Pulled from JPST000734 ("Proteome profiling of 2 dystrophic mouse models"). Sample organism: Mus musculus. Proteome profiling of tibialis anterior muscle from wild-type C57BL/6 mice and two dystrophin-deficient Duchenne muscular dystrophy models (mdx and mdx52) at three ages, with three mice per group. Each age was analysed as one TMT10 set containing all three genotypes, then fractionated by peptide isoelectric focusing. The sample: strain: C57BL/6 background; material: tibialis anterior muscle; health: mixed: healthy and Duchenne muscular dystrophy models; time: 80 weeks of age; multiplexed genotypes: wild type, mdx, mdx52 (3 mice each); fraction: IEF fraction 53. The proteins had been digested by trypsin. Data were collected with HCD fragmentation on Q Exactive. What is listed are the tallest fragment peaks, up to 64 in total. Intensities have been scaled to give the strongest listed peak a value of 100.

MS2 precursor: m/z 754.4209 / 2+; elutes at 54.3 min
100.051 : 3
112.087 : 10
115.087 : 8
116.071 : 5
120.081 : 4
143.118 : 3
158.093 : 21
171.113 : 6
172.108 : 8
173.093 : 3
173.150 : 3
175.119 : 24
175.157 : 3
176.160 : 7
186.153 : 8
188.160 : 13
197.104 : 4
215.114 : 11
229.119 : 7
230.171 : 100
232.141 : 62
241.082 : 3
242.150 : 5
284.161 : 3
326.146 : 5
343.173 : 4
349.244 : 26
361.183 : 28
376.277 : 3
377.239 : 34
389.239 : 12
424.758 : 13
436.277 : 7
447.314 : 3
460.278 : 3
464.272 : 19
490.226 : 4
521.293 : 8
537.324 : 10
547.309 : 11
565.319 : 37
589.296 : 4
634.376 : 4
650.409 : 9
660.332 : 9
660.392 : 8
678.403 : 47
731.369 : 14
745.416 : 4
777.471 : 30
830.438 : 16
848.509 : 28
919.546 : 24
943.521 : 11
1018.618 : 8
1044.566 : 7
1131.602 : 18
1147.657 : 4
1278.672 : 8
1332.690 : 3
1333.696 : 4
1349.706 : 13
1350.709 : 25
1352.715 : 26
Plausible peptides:
- (tmt)-FSTIVAAVEEGR (confident, 99%)
Modifications: a TMT 6/10/11-plex tag on the N-terminus
Elemental formula: C64[13C]4H111N16[15N]O21
Theoretical neutral mass: 1506.8245 Da
Precursor error: +1.8 ppm
Intensity explained: 77%
Bond coverage: 11 of 11
Peptide ends: one end was not made by the enzyme
Annotation: 112.087 -> immonium R-NH3 | 120.081 -> immonium F | 143.118 -> internal-VA-CO | 158.093 -> y1-NH3 | 171.113 -> internal-VA | 175.119 -> y1 | 215.114 -> y2-NH3 | 229.119 -> internal-VE | 230.171 -> intact tag | 232.141 -> y2 | 242.150 -> internal-VAA | 343.173 -> y3-H2O | 349.244 -> a1 | 361.183 -> y3 | 377.239 -> b1 | 436.277 -> a2 | 464.272 -> b2 | 490.226 -> y4 | 537.324 -> a3 | 547.309 -> b3-H2O | 565.319 -> b3 | 589.296 -> y5 | 650.409 -> a4 | 660.332 -> y6 | 660.392 -> b4-H2O | 678.403 -> b4 | 731.369 -> y7 | 745.416 -> precursor-H2O++ | 777.471 -> b5 | 830.438 -> y8 | 848.509 -> b6 | 919.546 -> b7 | 943.521 -> y9 | 1018.618 -> b8 | 1044.566 -> y10 | 1131.602 -> y11 | 1147.657 -> b9